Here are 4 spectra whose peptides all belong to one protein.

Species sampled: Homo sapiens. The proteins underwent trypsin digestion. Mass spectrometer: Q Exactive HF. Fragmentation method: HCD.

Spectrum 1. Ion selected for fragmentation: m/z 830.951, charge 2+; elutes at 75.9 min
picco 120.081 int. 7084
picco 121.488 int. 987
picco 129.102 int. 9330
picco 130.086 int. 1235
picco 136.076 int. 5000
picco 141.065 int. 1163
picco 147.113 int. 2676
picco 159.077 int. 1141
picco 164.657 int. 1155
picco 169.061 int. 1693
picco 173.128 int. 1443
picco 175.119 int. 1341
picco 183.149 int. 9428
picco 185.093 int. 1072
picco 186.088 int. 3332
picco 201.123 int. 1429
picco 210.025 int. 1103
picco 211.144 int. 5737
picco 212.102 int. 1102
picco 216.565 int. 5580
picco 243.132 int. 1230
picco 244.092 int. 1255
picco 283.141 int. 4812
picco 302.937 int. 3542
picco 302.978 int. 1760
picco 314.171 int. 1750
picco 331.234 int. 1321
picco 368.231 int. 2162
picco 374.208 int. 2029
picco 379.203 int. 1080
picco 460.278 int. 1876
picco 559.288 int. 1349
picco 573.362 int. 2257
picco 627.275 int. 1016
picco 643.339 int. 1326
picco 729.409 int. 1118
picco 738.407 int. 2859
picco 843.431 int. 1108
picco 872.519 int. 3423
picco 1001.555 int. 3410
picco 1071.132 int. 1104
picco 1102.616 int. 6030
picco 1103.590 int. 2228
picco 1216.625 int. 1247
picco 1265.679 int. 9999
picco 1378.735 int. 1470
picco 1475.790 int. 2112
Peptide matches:
#1 ANPLYTEWILEAIK - very strong
What each peak is: 1265.679 [y10]; 183.149 [internal-PL-CO]; 129.102 [y1-H2O]; 1102.616 [y9]; 211.144 [internal-PL]; 136.076 [immonium Y]; 283.141 [b3]; 872.519 [y7]; 1001.555 [y8]; 186.088 [b2]; 738.407 [y12++]; 147.113 [y1]; 573.362 [y5]; 374.208 [internal-PLY]; 460.278 [y4]; 314.171 [internal-LEA]; 169.061 [b2-NH3]; 559.288 [b5]; 331.234 [y3]; 130.086 [y1-NH3]; 243.132 [internal-LE]; 729.409 [y12-H2O++]; 212.102 [internal-NP]; 379.203 [b4-NH3]

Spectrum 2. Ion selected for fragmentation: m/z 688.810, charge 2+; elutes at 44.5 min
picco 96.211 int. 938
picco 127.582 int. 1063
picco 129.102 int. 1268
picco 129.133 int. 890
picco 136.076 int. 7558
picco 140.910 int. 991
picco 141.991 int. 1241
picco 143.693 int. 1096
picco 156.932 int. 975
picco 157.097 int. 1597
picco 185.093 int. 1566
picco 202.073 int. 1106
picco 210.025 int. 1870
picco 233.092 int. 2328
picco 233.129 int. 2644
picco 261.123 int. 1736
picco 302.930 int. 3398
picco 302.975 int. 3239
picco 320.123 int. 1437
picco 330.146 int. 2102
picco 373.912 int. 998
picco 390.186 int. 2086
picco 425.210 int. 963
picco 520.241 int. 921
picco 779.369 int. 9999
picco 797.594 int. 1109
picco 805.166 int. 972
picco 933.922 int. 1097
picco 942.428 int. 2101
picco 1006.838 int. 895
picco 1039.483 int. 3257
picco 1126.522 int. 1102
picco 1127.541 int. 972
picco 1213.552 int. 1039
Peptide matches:
#1 YSSPYPQEYSR - very strong
What each peak is: 779.369 [y6]; 136.076 [immonium Y]; 1039.483 [y8]; 233.129 [internal-PY-CO]; 233.092 [b2-H2O]; 942.428 [y7]; 390.186 [y6++]; 261.123 [internal-PY]; 157.097 [internal-SP-CO]; 185.093 [internal-SP]; 320.123 [b3-H2O]; 1126.522 [y9]; 1213.552 [y10]; 425.210 [y3]; 520.241 [y8++]

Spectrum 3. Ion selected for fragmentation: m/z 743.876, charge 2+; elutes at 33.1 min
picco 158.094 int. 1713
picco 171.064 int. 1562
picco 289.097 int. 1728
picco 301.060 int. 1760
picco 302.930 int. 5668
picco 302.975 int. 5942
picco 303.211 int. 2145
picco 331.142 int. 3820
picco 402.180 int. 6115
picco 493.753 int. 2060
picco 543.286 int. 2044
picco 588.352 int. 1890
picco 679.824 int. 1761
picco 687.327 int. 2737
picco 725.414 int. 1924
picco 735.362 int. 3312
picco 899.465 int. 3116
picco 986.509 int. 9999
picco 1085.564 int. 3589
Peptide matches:
#1 ICNAVSSSHGLDRK - very strong
What each peak is: 986.509 [y9]; 402.180 [b4]; 331.142 [b3]; 1085.564 [y10]; 735.362 [p-NH3++]; 899.465 [y8]; 687.327 [y13++]; 303.211 [y2]; 493.753 [y9++]; 543.286 [y10++]; 725.414 [y6]; 588.352 [y5]; 289.097 [internal-CNA]

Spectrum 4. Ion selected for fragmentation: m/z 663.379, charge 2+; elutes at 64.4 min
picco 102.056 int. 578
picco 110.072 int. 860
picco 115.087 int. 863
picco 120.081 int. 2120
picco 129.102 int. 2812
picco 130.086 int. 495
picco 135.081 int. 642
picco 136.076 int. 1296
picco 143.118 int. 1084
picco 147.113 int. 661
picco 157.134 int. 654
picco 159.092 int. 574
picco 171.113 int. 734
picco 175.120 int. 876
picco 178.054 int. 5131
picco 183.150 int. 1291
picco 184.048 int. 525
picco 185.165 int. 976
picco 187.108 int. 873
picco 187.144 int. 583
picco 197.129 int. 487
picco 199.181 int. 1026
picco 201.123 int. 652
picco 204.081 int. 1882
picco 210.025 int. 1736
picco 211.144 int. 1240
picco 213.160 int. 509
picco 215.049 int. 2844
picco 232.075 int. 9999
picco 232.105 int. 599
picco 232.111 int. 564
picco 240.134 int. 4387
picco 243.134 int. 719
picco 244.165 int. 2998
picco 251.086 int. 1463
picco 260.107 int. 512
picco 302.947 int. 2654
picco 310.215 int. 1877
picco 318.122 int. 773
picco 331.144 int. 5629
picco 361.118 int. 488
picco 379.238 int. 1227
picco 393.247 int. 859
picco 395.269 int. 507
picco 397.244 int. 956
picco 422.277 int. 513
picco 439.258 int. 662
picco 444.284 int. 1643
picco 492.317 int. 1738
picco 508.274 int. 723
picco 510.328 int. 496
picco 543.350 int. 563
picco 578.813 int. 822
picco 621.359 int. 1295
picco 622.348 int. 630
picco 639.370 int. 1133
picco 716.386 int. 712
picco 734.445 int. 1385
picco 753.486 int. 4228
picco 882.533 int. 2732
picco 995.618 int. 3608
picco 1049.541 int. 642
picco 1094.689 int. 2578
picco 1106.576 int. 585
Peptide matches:
#1 AC[+57.0215]VIEPIVSIPK - very strong
What each peak is: 232.075 [b2]; 331.144 [b3]; 753.486 [y7]; 995.618 [y9]; 244.165 [y2]; 129.102 [y1-H2O]; 882.533 [y8]; 1094.689 [y10]; 204.081 [a2]; 310.215 [internal-PIV]; 444.284 [y4]; 397.244 [internal-PIVS]; 439.258 [internal-VIEP]; 147.113 [y1]; 102.056 [immonium E]; 543.350 [y5]; 510.328 [internal-PIVSI]; 130.086 [y1-NH3]

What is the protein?
Histone acetyltransferase KAT6A (KAT6A, Q92794).